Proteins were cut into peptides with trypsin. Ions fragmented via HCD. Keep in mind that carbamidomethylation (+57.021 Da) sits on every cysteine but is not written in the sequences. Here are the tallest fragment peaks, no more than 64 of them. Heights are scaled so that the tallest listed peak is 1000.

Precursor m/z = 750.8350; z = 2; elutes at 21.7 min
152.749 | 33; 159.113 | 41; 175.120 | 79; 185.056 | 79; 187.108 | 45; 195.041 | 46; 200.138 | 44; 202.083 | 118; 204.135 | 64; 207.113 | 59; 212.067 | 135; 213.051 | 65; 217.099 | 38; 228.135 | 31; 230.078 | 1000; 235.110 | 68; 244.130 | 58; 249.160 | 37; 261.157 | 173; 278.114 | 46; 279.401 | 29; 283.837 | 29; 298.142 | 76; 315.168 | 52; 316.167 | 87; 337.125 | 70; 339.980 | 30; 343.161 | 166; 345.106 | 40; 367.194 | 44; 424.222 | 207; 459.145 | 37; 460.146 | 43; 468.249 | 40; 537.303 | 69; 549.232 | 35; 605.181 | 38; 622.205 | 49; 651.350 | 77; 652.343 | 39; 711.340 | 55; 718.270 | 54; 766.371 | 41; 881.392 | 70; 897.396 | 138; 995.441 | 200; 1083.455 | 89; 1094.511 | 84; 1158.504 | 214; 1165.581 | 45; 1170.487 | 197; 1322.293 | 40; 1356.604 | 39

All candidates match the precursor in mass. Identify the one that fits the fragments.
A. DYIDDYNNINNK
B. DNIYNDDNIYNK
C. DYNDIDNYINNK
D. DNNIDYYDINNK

(B)
In terms of matched b and y ions, the counts are 1 for A, 10 for B, 2 for C and 3 for D.

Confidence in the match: 0.99
Explained peaks:
261.157	y2
424.222	y3
537.303	y4
651.350	y5
766.371	y6
881.392	y7
995.441	y8
1158.504	y9
230.078	b2
343.161	b3
244.130	y2-NH3
212.067	b2-H2O
213.051	b2-NH3
718.270	b6-NH3
202.083	a2
315.168	a3
200.138	internal-NI-CO
228.135	internal-NI
278.114	internal-YN
345.106	internal-NDD
459.145	internal-NDDN